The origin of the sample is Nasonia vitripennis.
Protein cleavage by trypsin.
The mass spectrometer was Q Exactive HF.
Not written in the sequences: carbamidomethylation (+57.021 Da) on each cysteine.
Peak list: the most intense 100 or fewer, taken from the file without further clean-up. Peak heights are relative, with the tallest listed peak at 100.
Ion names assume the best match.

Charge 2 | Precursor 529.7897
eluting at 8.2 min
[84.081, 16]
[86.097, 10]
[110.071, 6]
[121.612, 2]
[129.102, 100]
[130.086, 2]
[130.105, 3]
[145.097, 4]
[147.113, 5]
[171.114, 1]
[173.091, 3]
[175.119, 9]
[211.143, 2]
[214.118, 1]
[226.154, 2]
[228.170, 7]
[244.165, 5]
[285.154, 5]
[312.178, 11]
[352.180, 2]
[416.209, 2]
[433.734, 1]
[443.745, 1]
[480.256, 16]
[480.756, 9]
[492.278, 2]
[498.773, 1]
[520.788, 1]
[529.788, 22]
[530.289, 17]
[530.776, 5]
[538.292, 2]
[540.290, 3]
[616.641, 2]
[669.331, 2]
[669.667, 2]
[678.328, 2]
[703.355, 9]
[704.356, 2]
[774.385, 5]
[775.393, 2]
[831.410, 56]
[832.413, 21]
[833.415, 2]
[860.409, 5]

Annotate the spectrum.
175.119 y1, 312.178 y2, 540.290 y4, 703.355 y5, 352.180 y5(2+), 774.385 y6, 831.410 y7, 416.209 y7(2+), 480.256 y8(2+), 228.170 b2, 211.143 b2-NH3, 433.734 b8-H2O(2+), 520.788 parent-H2O(2+), 529.788 parent(2+), 84.081 imm(K-NH3), 110.071 imm(H), 480.756 y8(2+) M+1, 530.289 parent(2+) M+1, 704.356 y5 M+1, 775.393 y6 M+1, 832.413 y7 M+1, 833.415 y7 M+2

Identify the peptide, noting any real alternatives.
VKGAYVEHR, 0.99

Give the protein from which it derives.
Eukaryotic translation initiation factor 5B (A0A7M7QB88), residues 1045 to 1053; the same sequence is also encoded elsewhere (other genes: 1).